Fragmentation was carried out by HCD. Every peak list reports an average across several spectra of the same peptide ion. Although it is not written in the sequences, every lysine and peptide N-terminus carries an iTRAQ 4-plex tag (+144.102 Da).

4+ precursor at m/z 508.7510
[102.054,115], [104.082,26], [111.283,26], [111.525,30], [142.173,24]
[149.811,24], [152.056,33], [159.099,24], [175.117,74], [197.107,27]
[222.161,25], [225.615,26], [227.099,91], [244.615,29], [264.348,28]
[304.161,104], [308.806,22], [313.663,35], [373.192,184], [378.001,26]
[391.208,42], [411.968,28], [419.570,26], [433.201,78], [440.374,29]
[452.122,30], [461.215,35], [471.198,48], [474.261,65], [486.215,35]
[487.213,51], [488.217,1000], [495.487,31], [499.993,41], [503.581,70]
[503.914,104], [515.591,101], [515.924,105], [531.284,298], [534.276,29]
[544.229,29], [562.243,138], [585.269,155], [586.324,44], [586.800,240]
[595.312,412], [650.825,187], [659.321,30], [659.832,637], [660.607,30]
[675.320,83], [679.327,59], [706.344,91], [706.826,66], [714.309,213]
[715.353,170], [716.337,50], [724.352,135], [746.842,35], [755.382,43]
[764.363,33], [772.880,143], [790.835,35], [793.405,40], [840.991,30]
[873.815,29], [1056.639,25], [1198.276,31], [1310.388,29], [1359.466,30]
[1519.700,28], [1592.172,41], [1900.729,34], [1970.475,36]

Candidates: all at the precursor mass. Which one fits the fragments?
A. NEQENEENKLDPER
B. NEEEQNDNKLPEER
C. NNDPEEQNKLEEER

NNDPEEQNKLEEER, choice C. Matched b and y ions stand at 2 for A, 3 for B and 17 for C.

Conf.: 99%
Assignments:
102.054	immonium E
175.117	y(1)
227.099	int. PE
304.161	y(2)
373.192	b(2)
433.201	y(3)
471.198	b(3)-NH3
474.261	y(6)²⁺
488.217	b(3)
515.591	y(11)³⁺
515.924	y(11)³⁺+i
531.284	y(7)²⁺
544.229	y(4)-H2O
562.243	y(4)
585.269	b(4)
586.800	y(8)-NH3²⁺
595.312	y(8)²⁺
650.825	y(9)-H2O²⁺
659.832	y(9)²⁺
675.320	y(5)
679.327	b(9)²⁺
714.309	b(5)
715.353	y(10)-H2O²⁺
724.352	y(10)²⁺
764.363	y(11)-NH3²⁺
772.880	y(11)²⁺